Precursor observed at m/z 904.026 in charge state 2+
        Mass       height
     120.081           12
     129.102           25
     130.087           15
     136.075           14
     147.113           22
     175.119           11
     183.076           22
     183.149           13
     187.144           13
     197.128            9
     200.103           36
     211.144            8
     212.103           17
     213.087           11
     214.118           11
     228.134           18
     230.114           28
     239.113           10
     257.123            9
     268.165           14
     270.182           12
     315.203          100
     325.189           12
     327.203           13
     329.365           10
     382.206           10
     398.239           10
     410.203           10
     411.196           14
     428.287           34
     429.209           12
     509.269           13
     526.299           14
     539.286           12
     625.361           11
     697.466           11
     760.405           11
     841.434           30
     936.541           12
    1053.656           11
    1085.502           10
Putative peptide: AQQTLNVVQQGLVLPAK
Posterior probability: 90%
Chemical formula: C80H139N23O24
Calculated mass: 1806.0363 Da
Explained intensity: 62%
Backbone bonds with an ion: 6 of 16
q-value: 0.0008
Organism: Proteus mirabilis
Precursor neutral mass: 1806.037 Da
Residues the ladder does not order: A1-Q2, Q3-T4, L5-Q10, G11-V13, P15-A16
Identified fragments: 147.113: y1; 315.203: y3; 428.287: y4; 697.466: y7; 200.103: b2; 429.209: b4; 129.102: y1-H2O; 130.087: y1-NH3; 183.076: b2-NH3; 411.196: b4-H2O; 183.149: int LP-CO; 211.144: int LP; 212.103: int QT-H2O; 214.118: int NV; 228.134: int LN; 230.114: int QT; 257.123: int QQ; 270.182: int GLV; 327.203: int LNV; 398.239: int QGLV

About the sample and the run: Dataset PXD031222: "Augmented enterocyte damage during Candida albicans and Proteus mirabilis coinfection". Species listed for the study: Candida albicans and Proteus mirabilis HI4320. Experimental condition: strain: HI4320; medium: KBM cell culture medium; treatment: none (unconditioned medium); time: 5 h. Enzyme: trypsin. For these measurements the instrument was Q Exactive HF.